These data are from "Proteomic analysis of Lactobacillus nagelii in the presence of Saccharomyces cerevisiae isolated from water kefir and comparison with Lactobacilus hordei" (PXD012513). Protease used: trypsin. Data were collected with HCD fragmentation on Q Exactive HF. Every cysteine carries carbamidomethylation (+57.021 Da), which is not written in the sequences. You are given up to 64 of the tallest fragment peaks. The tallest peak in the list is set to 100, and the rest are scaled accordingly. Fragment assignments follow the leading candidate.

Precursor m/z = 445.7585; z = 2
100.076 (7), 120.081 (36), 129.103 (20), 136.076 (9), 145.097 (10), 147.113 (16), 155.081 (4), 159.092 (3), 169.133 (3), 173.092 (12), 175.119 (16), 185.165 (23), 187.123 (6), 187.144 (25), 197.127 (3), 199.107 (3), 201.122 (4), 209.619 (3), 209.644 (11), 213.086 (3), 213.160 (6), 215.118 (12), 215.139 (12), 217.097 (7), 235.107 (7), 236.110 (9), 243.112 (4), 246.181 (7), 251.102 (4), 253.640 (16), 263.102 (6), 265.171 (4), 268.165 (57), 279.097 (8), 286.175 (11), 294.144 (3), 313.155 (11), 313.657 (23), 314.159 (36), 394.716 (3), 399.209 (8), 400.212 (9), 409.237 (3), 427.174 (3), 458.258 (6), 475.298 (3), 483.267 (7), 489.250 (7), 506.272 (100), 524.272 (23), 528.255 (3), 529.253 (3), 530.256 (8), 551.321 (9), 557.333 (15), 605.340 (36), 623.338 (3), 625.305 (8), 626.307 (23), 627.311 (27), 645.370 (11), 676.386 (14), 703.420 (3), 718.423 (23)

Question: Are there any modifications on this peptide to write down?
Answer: Negative.

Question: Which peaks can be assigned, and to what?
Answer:
y1 +R	175.119
y4 +PFS	506.272
y4^2+	253.640
y5 +V	605.340
y6 +I	718.423
b2 +AT	173.092
b3 +I	286.175
y4-NH3	489.250
b2-H2O	155.081
b3-H2O	268.165
a2	145.097
F immonium	120.081

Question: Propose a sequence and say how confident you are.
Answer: ATIVPFSR (95%)

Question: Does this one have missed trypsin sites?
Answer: Count: 0.

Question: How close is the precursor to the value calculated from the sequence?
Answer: The mass error is +0.3 ppm, as the calculated m/z is 445.7584.

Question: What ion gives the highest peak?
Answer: The peak at m/z 506.272 is assigned to y4, which represents the last 4 residues (PFSR), charge 1+.